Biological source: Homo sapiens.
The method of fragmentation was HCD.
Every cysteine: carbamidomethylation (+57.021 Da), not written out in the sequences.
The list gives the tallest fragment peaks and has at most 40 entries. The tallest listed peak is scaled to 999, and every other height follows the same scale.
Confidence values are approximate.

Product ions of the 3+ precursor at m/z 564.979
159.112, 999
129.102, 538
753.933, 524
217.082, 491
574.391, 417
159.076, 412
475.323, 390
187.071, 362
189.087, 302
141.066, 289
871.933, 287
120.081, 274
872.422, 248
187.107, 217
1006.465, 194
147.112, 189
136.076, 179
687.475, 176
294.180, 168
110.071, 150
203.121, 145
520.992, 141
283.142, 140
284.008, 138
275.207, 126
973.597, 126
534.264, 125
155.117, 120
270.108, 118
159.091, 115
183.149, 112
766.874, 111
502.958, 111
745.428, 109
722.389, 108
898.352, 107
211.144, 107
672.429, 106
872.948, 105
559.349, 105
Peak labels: 147.112 -> y1 +K, 275.207 -> y2 +K, 475.323 -> y4 +SL, 574.391 -> y5 +V, 687.475 -> y6 +L, 973.597 -> y9 +TGQ, 753.933 -> y14²⁺, 502.958 -> y14³⁺, 187.071 -> b2 +GE, 1006.465 -> b10, 129.102 -> y1-H2O, 159.076 -> a2, 110.071 -> H immonium
Match: GEGPEHLTGQLVSLKK, probability 90%
PTMs: none
Molecular formula: C74H125N21O24
Calculated monoisotopic mass: 1691.9206 Da
Share of listed intensity explained: 40%
Protein's organism: Homo sapiens